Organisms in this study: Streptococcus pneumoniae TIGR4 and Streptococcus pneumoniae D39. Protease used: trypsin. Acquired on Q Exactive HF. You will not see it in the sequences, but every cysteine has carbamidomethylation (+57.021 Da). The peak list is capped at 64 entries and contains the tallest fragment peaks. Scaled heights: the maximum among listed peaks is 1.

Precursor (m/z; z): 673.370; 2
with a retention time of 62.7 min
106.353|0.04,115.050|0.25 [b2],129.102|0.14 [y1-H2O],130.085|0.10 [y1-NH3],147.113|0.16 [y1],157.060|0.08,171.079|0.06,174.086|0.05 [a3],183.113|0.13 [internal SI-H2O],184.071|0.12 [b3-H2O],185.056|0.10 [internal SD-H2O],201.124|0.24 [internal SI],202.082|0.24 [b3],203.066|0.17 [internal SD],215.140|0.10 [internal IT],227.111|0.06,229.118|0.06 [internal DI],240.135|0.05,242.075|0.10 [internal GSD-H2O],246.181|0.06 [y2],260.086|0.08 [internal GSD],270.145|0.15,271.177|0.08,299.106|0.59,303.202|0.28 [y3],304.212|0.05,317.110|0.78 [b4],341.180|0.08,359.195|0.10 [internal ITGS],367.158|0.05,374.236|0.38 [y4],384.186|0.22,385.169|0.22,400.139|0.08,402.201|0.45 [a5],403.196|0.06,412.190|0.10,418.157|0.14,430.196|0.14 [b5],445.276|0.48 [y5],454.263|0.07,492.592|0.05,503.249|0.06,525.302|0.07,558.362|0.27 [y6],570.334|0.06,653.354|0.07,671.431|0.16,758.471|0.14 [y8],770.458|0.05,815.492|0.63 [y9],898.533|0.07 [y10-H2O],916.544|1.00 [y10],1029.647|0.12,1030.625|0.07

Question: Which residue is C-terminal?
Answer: That is lysine (K).

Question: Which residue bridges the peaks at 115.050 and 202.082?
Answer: Subtraction gives 87.032, which matches the residue mass of serine (S) (87.032).

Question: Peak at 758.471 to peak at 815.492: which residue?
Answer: They sit 57.021 apart, and that matches glycine (G) (residue mass 57.021).

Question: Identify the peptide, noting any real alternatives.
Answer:
1. GGSDITGSIIAAGVK: 99%

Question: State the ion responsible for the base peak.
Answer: m/z 916.544 is assigned as y10, that is, the last 10 residues (TGSIIAAGVK), charge 1+.

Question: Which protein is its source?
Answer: Aspartokinase (SPD_0377, A0A0H2ZN74, Streptococcus pneumoniae), residues 197 to 211.

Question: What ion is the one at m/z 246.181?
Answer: The peak at m/z 246.181 belongs to y2, i.e. the last 2 residues (VK), charge 1+.